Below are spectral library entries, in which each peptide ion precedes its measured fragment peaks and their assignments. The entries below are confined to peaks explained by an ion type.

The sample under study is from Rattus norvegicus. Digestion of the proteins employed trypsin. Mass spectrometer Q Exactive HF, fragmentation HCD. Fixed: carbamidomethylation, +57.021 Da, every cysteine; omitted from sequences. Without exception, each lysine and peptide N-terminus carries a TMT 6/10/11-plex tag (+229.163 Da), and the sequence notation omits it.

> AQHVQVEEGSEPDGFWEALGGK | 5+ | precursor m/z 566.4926
[101.072,6] = Imm-Q
[102.056,29] = Imm-E
[110.072,10] = Imm-H
[120.081,46] = Imm-F
[159.092,30] = Imm-W
[213.087,7] = int(PD)
[230.171,20] = whole tag
[270.109,9] = int(PDG)
[376.276,93] = y1+
[397.230,25] = b5++
[429.267,11] = b2+
[433.301,31] = y2+
[446.766,18] = b6++
[490.318,100] = y3+
[511.286,18] = b7++
[538.332,13] = a3+
[575.804,14] = b8++
[603.404,13] = y4+
[604.318,12] = b9++
[638.830,20] = b10-H2O++
[647.839,7] = b10++
[665.394,13] = b4+
[674.447,11] = y5+
[703.346,11] = b11-H2O++
[712.354,15] = b11++
[793.453,10] = b5+
[846.909,8] = b14++
[892.521,8] = b6+
Conf.: 0.99

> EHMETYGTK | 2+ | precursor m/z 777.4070
[230.171,100] = whole tag
[359.213,41] = b1+
[376.277,30] = y1+
[496.272,35] = b2+
[534.348,27] = y3+
[756.363,33] = b4+
[768.396,26] = prec-H2O++
[798.469,27] = y5+
[1058.554,21] = y7+
[1195.593,24] = y8+
Conf.: 0.98

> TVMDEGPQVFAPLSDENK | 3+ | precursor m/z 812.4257
[120.081,63] = Imm-F
[230.170,32] = whole tag
[283.140,29] = int(GPQ)
[376.276,63] = y1+
[490.321,19] = y2+
[516.283,30] = y7++
[561.328,11] = b3+
[619.363,21] = y3+
[676.356,24] = b4+
[734.391,23] = y4+
[805.398,40] = b5+
[821.424,43] = y5+
[844.409,12] = b6-H2O+
[862.419,84] = b6+
[1013.543,10] = y7-H2O+
[1031.559,100] = y7+
[1087.531,32] = b8+
[1102.596,18] = y8+
[1186.600,15] = b9+
[1249.665,14] = y9+
[1333.667,10] = b10+
[1404.708,9] = b11+
Conf.: 0.99